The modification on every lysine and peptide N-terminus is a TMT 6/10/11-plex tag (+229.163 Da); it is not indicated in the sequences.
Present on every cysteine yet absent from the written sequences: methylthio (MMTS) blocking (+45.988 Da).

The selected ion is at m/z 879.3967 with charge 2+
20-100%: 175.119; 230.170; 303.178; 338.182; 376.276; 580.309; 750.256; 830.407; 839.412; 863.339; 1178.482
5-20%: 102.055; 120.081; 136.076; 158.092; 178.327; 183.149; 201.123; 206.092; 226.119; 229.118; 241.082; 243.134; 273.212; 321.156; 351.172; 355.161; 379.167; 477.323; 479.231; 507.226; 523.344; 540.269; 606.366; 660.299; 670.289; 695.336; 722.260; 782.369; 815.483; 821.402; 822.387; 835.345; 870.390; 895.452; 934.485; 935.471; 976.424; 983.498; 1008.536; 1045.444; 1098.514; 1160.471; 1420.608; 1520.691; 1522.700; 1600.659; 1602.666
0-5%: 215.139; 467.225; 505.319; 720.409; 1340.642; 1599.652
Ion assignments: 175.119 [y1+ +R], 338.182 [y2+ +Y], 467.225 [y3+ +E], 580.309 [y4+ +L], 695.336 [y5+ +D], 782.369 [y6+ +S], 895.452 [y7+ +L], 1008.536 [y8+ +I], 379.167 [b1+ +C], 507.226 [b2+ +Q], 750.256 [b3+ +Y(ph)], 863.339 [b4+ +I], 976.424 [b5+ +L], 1178.482 [b7+ +SD], 1420.608 [b9+ +LE], 158.092 [y1-NH3+], 321.156 [y2-NH3+], 1045.444 [b6-H2O+], 1160.471 [b7-H2O+], 351.172 [a1+], 479.231 [a2+], 722.260 [a3+], 835.345 [a4+], 830.407 [parent-H3PO4++], 870.390 [parent-H2O++], 201.123 [internal LS], 215.139 [internal LE-CO], 229.118 [internal DL], 243.134 [internal LE], 102.055 [immonium E], 136.076 [immonium Y], 230.170 [cleaved tag]
Proposed peptide: CQY(ph)ILSDLEYR 99%
Precursor error: +1.1 ppm | Cleavages seen: 10 of 10 | Protein match: Nebulin (Neb, A0A571BF58) | Organism: Mus musculus | Stretches of unproven order: none

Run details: Taxon: Mus musculus. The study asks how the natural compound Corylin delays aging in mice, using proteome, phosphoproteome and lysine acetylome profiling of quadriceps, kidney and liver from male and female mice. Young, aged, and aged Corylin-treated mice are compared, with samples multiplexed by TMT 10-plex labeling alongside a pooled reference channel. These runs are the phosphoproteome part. Recorded for this sample: strain: C57BL/6J; material: quadriceps muscle; extract: TiO2 phosphopeptide enrichment (acetyl-lysine flow-through); sex: male; mixed groups: young, aged, aged + Corylin, pooled reference. Digested with trypsin. Measured on Orbitrap Fusion Lumos.